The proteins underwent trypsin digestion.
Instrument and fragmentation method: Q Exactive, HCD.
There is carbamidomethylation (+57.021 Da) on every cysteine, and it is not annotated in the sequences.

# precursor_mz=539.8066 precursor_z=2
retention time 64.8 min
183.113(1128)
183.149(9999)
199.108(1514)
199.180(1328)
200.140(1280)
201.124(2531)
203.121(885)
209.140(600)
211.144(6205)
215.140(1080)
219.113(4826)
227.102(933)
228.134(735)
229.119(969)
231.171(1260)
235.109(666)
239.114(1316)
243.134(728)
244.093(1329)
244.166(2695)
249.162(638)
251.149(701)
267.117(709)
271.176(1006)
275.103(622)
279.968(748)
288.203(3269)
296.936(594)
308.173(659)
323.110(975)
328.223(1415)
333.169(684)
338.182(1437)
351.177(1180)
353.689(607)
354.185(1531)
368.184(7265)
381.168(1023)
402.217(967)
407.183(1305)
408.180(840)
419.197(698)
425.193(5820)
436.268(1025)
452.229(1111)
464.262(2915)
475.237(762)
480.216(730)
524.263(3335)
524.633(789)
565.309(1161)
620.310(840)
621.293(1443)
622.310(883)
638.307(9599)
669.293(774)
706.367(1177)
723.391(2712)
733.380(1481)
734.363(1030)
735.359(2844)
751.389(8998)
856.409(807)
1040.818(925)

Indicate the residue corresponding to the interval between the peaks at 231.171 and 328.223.
The residue mass of proline (P) is 97.053, which matches the gap of 97.052.

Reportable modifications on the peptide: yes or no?
No, none.

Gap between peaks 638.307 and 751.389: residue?
Gap: 113.082 | Match: leucine or isoleucine (L/I) | Residue mass: 113.084

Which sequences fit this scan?
  WTHVNIPLV: almost certain

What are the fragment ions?
638.307: b5; 751.389: b6; 425.193: b3; 524.263: b4; 464.262: internal-HVNI; 723.391: a6; 733.380: b6-H2O; 338.182: internal-THV; 328.223: y3; 407.183: b3-H2O; 231.171: y2; 351.177: internal-HVN; 452.229: internal-THVN; 734.363: b6-NH3

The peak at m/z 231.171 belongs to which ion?
It is y2 at m/z 231.171: the last 2 residues (LV), charge 1+.